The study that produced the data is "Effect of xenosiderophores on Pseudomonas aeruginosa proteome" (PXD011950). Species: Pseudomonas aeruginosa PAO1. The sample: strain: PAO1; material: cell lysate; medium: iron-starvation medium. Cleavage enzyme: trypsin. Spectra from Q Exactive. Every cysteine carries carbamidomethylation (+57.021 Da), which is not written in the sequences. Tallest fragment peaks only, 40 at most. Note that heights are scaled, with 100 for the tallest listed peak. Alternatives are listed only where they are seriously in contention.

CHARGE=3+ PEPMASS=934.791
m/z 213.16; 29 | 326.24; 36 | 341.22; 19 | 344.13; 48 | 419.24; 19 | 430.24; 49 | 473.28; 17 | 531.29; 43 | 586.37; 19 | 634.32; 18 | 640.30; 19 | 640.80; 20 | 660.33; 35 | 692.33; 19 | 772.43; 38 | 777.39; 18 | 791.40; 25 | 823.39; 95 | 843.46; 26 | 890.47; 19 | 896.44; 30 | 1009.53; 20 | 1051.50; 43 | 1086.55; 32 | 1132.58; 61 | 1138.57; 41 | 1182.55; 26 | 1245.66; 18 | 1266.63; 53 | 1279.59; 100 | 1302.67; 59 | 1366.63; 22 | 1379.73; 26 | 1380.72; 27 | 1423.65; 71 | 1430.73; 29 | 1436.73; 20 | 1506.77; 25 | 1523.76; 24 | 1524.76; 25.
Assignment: IAIMHLGCIEQIGSPMDIYETPASR - very high
Elemental formula: C121H196N32O38S3
Share of listed intensity explained: 61%
Bonds covered: 13 of 24
Source protein: Spermidine/putrescine import ATP-binding protein PotA (spuF, Q9I6I9)
Protein's organism: Pseudomonas aeruginosa
Neutral mass: 2801.351 Da
Order taken from the database: I1-C8, D17-I18, P22-R25
Assigned peaks: 430.24 [y4]; 531.29 [y5 +T]; 660.33 [y6 +E]; 823.39 [y7 +Y]; 1051.50 [y9 +DI]; 1182.55 [y10 +M]; 1279.59 [y11 +P]; 640.30 [y11++]; 1366.63 [y12 +S]; 1423.65 [y13 +G]; 896.44 [b8]; 1009.53 [b9 +I]; 1138.57 [b10 +E]; 1266.63 [b11 +Q]; 1379.73 [b12 +I]; 1436.73 [b13 +G]; 1523.76 [b14 +S]; 1506.77 [b14-NH3]; 344.13 [internal-PMD]; 640.80 [y11++ isotope]; 1524.76 [b14 isotope]
Likely interfering peptide: NLIEAVQQTGGAAGLTAAVDRPDSTLVGADAGELAGLGR, charge 4, m/z 934.49; its peaks: 341.22 [b3]; 473.28 [y5]; 586.37 [y6]; 772.43 [y8]; 843.46 [y9]; 1086.55 [y12]